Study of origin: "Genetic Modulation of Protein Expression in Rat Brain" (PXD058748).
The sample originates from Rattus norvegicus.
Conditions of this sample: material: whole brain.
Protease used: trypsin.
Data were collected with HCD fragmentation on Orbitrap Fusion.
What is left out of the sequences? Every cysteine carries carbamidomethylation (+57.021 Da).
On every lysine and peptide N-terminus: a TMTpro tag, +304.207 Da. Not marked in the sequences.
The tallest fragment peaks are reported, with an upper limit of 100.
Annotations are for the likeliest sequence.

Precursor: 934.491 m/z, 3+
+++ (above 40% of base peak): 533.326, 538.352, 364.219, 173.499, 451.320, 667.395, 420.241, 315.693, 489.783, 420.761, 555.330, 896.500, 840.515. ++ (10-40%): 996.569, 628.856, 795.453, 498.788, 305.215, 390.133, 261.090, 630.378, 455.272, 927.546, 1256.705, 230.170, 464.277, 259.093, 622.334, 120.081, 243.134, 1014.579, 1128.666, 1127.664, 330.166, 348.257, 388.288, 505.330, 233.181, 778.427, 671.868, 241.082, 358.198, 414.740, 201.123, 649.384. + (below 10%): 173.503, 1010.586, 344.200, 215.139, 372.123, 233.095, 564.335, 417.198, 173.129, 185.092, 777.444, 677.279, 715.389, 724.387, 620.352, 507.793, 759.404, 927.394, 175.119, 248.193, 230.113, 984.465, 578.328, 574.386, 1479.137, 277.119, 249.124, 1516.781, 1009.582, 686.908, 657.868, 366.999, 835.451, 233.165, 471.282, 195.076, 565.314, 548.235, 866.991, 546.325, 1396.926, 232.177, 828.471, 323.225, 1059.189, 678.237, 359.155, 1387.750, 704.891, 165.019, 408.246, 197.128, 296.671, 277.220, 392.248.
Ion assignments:
451.320 y1 +K
538.352 y2 +S
667.395 y3 +E
795.453 y4 +Q
896.500 y5 +T
1009.582 y6 +L
420.241 b1 +D
533.326 b2 +L
630.378 b3 +P
840.515 b5 +PL
927.546 b6 +S
1014.579 b7 +S
1127.664 b8 +L
1256.705 b9 +E
1387.750 b10 +M
1516.781 b11 +E
649.384 y3-18
777.444 y4-18
778.427 y4-17
996.569 b7-18
392.248 a1
505.330 a2
173.129 internal-LS-28
197.128 internal-LT-18
201.123 internal-LS
215.139 internal-LT
230.113 internal-TQ
233.095 internal-EM-28
241.082 internal-EE-18
243.134 internal-LE
249.124 internal-EF-28
259.093 internal-EE
261.090 internal-EM
277.119 internal-EF
330.166 internal-SLE
359.155 internal-TQE
372.123 internal-EME-18
390.133 internal-EME
417.198 internal-SSLE
120.081 F immonium
305.215 tag ion
1128.666 b8 isotope
First choice: DLPPLSSLEMEEFLTQESK
Estimated confidence: 90%
Modifications: only the fixed ones
Theoretical neutral mass: 2800.4702 Da
Bond coverage: 16 of 18
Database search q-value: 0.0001
Protein's organism: Rattus norvegicus
Neutral mass: 2800.451 Da